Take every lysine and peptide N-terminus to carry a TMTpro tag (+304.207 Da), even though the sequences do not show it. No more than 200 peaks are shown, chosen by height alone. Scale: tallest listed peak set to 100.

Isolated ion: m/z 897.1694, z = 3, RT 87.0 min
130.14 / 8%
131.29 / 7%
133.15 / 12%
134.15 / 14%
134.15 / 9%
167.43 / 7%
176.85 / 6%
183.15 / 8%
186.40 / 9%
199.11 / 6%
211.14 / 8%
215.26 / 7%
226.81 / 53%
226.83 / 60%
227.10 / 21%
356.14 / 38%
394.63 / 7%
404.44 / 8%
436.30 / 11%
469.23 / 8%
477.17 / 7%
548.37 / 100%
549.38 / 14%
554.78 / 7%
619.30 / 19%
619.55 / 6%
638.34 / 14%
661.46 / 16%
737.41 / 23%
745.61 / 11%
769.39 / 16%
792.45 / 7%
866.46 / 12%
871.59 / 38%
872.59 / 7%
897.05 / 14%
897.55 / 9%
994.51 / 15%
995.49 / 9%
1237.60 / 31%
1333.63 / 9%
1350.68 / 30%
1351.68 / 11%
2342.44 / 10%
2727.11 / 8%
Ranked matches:
1. EGFVEQNEIPEELPLLPK, near certain
Precursor error: -0.3 ppm
Cleavages seen: 9 of 17
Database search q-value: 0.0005
Residues the ladder does not order: E1-F3, N7-E8, P10-L13, P14-L15, P17-K18
Ions assigned: 130.14 tag reporter; 133.15 tag reporter; 134.15 tag reporter; 134.15 tag reporter; 183.15 int(IP-28); 199.11 int(PE-28); 211.14 int(IP); 227.10 int(PE); 356.14 int(PEE); 436.30 y(5)^2+; 469.23 int(EIPE); 548.37 y(2); 549.38 y(2) iso1; 638.34 b(3); 661.46 y(3); 737.41 b(4); 866.46 b(5); 871.59 y(5); 872.59 y(5) iso1; 994.51 b(6); 1237.60 b(8); 1350.68 b(9); 1351.68 b(9) iso1

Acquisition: Proteins were cut into peptides with trypsin. The data come from Orbitrap Fusion Lumos.